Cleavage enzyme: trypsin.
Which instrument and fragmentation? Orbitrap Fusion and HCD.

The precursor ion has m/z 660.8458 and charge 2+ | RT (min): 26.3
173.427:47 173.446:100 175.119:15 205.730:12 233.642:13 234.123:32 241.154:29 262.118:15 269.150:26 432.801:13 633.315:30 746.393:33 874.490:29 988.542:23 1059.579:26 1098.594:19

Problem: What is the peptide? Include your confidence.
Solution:
  NFANKLWNASR [0.99]

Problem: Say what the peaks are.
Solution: 175.119 [y1] | 234.123 [a2] | 262.118 [b2] | 633.315 [y5] | 746.393 [y6] | 874.490 [y7] | 988.542 [y8] | 1059.579 [y9]

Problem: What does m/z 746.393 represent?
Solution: m/z 746.393: y6, the last 6 residues (LWNASR), charge 1+.

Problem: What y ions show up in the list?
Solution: y1, y5, y6, y7, y8 and y9.

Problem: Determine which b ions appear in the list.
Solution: b2.

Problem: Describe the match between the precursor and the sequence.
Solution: The expected m/z is 660.8440, making the error +2.7 ppm.